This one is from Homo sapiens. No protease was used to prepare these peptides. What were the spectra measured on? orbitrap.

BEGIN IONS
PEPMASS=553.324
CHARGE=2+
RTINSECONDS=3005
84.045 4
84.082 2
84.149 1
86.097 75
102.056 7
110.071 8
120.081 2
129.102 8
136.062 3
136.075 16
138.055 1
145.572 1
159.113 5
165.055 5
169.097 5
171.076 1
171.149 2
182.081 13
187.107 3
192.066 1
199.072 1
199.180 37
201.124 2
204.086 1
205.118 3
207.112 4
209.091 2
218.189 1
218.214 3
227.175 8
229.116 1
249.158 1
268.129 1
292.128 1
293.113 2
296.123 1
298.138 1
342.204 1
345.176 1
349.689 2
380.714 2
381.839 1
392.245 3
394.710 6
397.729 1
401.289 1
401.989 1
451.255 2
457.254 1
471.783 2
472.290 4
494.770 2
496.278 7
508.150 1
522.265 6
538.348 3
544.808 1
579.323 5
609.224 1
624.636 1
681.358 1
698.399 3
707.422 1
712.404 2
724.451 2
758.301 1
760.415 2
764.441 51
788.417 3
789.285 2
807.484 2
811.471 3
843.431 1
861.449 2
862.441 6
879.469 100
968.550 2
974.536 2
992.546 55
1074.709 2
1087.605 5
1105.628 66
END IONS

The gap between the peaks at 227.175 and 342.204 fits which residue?
The difference is 115.029, which corresponds to aspartate (D), residue mass 115.027.

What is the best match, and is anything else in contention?
ILDGKRIQY
Estimated probability: 99%

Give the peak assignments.
182.081,y1
579.323,y4
707.422,y5
764.441,y6
879.469,y7
992.546,y8
227.175,b2
342.204,b3
292.128,y2-H2O
293.113,y2-NH3
861.449,y7-H2O
862.441,y7-NH3
974.536,y8-H2O
199.180,a2
544.808,p-NH3(2+)
201.124,int. LD-CO
229.116,int. LD
457.254,int. DGKR
84.045,imm Q-NH3
84.082,imm K-NH3
86.097,imm L/I
136.075,imm Y

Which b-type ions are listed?
b2 and b3.

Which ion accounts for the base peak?
The ion at m/z 879.469 is y7, corresponding to the last 7 residues (DGKRIQY), charge 1+.

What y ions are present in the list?
y1, y4, y5, y6, y7 and y8.

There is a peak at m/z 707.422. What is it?
The identity of the m/z 707.422 peak is y5: the last 5 residues (KRIQY), charge 1+.